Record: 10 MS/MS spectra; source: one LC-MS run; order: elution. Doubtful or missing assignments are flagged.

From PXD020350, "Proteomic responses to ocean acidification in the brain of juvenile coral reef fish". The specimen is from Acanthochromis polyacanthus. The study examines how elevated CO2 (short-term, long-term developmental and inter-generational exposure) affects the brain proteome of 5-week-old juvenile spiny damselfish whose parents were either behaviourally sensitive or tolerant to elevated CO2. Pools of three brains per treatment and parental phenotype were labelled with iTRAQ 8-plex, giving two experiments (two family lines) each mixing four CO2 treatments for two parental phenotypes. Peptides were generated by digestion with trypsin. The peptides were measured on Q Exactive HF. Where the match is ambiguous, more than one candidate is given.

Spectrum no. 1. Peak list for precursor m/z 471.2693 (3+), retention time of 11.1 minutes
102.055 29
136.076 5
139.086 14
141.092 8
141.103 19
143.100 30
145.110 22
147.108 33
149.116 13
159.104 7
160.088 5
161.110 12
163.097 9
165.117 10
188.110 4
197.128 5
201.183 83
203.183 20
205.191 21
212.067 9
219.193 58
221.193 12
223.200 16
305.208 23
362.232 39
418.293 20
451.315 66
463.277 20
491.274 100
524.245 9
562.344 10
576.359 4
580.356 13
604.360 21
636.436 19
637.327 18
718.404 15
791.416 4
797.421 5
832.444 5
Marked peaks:
451.315 y1
580.356 y2
362.232 b1
491.274 b2
604.360 b3
718.404 b4
832.444 b5
562.344 y2-H2O
791.416 y4-NH3
463.277 a2
576.359 a3
102.055 Imm-E
305.208 cleaved tag
Possible peptides:
#1 (itraq8)-GELNNEK(itraq8): 99%
Modified residues: an iTRAQ 8-plex tag on the N-terminus and an iTRAQ 8-plex tag on K7; Measured neutral mass: 1410.786 Da; Residues whose order the peaks leave open: none

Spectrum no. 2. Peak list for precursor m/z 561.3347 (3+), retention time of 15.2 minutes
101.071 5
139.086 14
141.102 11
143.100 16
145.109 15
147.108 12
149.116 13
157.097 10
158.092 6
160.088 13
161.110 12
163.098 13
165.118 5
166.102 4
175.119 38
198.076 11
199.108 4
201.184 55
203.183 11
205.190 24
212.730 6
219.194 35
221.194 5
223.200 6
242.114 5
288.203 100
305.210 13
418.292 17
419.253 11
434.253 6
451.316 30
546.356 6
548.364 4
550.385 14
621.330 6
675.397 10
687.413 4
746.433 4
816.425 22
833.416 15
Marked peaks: no assignments
Possible peptides: no confident match
Measured neutral mass: 1680.982 Da

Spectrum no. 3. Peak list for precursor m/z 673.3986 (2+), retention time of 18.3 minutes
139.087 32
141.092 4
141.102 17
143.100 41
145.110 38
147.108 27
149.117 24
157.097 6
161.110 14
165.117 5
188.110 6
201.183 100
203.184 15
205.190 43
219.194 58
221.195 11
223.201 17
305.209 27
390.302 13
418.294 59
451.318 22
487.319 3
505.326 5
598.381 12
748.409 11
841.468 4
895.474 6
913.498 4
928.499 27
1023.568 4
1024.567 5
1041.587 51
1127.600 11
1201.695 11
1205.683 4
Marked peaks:
451.318 y1
841.468 y5
928.499 y6
418.294 b1
505.326 b2
895.474 b6
487.319 b2-H2O
390.302 a1
305.209 cleaved tag
Possible peptides:
#1 (itraq8)-ISSATMK(itraq8): 40%
Measured neutral mass: 1344.783 Da

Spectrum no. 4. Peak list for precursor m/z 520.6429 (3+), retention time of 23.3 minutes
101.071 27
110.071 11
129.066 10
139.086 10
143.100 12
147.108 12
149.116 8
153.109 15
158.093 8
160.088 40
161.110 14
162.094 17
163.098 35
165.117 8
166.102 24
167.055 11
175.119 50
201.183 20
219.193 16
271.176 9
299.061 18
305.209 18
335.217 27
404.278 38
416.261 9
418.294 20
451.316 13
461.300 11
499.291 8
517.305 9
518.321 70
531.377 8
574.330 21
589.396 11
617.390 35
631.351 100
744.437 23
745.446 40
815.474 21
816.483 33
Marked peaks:
175.119 y1
416.261 y4
517.305 y5
574.330 y6
631.351 y7
744.437 y8
815.474 y9
404.278 b1
461.300 b2
518.321 b3
617.390 b4
745.446 b5
816.483 b6
158.093 y1-NH3
271.176 y2-NH3
499.291 y5-H2O
589.396 a4
129.066 GA internal
101.071 Imm-Q
305.209 cleaved tag
Possible peptides:
#1 (itraq8)-VGGVQALGGTGALR: 99%
Modified residues: an iTRAQ 8-plex tag on the N-terminus; Measured neutral mass: 1558.907 Da; Residues whose order the peaks leave open: G11-L13

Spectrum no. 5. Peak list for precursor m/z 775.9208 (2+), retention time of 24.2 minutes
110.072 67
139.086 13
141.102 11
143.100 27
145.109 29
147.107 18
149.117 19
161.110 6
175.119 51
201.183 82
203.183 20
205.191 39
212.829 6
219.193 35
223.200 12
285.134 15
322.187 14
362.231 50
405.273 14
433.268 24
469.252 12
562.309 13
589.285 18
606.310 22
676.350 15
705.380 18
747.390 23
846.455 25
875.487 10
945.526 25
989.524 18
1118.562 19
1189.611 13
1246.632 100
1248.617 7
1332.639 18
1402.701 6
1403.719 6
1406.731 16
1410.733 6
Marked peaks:
175.119 y1
322.187 y2
469.252 y3
606.310 y4
705.380 y5
875.487 y7
989.524 y8
1118.562 y9
1189.611 y10
362.231 b1
433.268 b2
562.309 b3
676.350 b4
747.390 b5
846.455 b6
945.526 b7
589.285 y4-NH3
405.273 a2
285.134 HF internal
110.072 Imm-H
Possible peptides:
#1 (itraq8)-GAENAVVHFFR: 99%
Modified residues: an iTRAQ 8-plex tag on the N-terminus; Measured neutral mass: 1549.827 Da; Residues whose order the peaks leave open: none

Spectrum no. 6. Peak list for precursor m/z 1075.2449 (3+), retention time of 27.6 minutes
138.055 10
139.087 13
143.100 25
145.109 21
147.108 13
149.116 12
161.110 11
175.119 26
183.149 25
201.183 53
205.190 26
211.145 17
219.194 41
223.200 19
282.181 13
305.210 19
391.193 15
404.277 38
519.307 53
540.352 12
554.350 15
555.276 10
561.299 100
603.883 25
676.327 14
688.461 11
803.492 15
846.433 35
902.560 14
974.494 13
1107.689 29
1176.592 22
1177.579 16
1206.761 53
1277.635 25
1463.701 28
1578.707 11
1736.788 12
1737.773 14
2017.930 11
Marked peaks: no assignments
Possible peptides: none found
Measured neutral mass: 3222.713 Da

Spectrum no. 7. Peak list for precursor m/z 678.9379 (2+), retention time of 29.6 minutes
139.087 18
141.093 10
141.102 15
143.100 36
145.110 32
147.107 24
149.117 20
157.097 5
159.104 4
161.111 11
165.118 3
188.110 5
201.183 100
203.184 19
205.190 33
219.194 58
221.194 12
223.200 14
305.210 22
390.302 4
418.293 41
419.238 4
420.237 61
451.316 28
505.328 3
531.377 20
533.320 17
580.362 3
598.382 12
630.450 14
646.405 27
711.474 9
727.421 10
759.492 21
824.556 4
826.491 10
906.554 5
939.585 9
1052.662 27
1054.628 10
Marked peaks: no assignments
Possible peptides: not identified
Measured neutral mass: 1355.861 Da

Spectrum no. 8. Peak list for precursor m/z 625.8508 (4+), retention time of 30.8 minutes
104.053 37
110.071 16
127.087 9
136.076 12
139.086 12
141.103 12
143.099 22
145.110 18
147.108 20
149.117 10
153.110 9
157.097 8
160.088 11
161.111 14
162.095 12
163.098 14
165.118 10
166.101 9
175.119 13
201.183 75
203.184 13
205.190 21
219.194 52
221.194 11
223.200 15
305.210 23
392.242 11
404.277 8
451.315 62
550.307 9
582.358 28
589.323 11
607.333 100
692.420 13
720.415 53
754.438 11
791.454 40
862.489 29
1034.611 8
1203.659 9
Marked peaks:
451.315 y1
582.358 y2
1034.611 y6
754.438 y10^2+
392.242 b1
550.307 b3
607.333 b4
720.415 b5
791.454 b6
862.489 b7
589.323 b4-H2O
692.420 a5
104.053 Imm-M
305.210 cleaved tag
Possible peptides:
#1 (itraq8)-SGTGIAAMSVMRPELIMK(itraq8): 99%
Modified residues: an iTRAQ 8-plex tag on the N-terminus and an iTRAQ 8-plex tag on K18; Measured neutral mass: 2499.374 Da; Residues whose order the peaks leave open: G2-T3, S9-R12, P13-I16

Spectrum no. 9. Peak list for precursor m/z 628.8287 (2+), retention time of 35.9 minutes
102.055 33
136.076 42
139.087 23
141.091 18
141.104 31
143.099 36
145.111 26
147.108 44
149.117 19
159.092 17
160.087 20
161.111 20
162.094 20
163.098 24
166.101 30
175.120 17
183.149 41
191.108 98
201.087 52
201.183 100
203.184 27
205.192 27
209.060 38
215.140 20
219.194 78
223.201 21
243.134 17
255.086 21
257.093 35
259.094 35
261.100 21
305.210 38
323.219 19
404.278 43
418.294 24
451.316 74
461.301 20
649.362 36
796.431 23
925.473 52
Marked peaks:
404.278 b1
461.301 b2
649.362 b4
796.431 b5
925.473 b6
201.087 y2-H2O
102.055 Imm-E
305.210 cleaved tag
Possible peptides:
#1 (itraq8)-VGMGFELEA: 99%
Modified residues: an iTRAQ 8-plex tag on the N-terminus; Measured neutral mass: 1255.643 Da; Residues whose order the peaks leave open: M3-G4, L7-A9

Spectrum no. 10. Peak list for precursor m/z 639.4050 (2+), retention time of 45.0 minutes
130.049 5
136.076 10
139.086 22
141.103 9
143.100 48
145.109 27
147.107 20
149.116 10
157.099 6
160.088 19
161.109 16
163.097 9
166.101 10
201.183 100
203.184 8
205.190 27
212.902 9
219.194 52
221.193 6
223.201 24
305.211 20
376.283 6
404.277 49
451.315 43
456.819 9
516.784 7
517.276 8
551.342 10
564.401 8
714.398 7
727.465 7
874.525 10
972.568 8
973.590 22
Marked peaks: no assignments
Possible peptides: unassigned
Measured neutral mass: 1276.795 Da